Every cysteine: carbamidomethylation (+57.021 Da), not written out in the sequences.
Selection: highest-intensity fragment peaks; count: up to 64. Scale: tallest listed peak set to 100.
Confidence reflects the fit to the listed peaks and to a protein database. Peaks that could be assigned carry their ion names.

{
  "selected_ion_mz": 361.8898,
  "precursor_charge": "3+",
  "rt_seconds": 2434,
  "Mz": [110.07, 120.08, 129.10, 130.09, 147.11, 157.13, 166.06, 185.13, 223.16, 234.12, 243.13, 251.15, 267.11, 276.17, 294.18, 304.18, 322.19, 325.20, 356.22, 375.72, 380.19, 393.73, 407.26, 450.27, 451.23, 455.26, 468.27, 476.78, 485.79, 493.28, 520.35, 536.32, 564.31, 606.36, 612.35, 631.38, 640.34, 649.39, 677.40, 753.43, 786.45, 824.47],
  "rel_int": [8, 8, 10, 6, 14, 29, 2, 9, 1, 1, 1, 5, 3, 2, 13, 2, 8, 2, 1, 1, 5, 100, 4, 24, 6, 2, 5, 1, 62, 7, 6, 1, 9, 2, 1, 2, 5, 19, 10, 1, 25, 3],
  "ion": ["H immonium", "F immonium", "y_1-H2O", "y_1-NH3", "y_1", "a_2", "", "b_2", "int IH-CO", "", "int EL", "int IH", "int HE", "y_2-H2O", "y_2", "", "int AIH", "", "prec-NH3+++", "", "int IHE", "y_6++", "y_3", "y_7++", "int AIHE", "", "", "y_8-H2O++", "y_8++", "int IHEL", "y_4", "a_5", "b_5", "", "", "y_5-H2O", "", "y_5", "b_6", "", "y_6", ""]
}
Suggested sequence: IAIHELLFK
Reliability: confident, 99%
PTMs: none
Chemical formula: C53H86N12O12
Mass error: -1.1 ppm
Matched intensity: 94%
Backbone bonds with an ion: 8 of 8
Measured neutral mass: 1082.648 Da

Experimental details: Recorded for this sample: run type: standard. Tandem mass spectra were obtained by HCD. The sample consists of synthetic peptides.